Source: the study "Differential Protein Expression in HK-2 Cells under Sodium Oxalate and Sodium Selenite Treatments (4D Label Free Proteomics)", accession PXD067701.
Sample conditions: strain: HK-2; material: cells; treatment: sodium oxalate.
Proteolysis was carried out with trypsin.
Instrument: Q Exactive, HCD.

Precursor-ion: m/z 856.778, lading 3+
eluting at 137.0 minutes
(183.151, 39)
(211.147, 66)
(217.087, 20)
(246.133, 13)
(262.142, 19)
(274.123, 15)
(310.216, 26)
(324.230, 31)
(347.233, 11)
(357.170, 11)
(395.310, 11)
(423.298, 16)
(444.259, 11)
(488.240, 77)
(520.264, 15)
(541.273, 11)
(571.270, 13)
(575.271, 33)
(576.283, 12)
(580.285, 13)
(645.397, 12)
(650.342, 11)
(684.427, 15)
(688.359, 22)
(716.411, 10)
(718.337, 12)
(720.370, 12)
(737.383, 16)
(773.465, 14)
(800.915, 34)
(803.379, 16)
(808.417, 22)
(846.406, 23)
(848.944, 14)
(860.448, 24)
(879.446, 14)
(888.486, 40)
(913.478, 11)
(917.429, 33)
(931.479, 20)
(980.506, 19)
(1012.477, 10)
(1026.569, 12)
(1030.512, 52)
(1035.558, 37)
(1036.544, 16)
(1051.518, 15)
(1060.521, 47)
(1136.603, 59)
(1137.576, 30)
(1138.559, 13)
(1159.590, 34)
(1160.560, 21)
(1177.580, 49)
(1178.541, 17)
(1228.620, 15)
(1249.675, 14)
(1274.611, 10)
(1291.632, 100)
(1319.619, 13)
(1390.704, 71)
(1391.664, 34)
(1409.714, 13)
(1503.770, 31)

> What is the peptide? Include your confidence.
* FPFQPGSVAEVC[Carbamidomethyl]ITFDQANLTVK [99%]

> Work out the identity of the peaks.
347.233 y3 | 520.264 b4 | 645.397 y6 | 773.465 y7 | 860.448 b8 | 888.486 y8 | 913.478 b9-H2O | 931.479 b9 | 1035.558 y9 | 1060.521 b10 | 1136.603 y10 | 1159.590 b11 | 1249.675 y11 | 1291.632 a12 | 1319.619 b12 | 1409.714 y12

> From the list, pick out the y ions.
y3, y6, y7, y8, y9, y10, y11 and y12.

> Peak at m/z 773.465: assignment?
At m/z 773.465 the ion is y7, which denotes the last 7 residues (QANLTVK), charge 1+.

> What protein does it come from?
Galectin-1 (LGALS1, P09382), residues 78 to 100.

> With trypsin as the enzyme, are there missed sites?
There are none.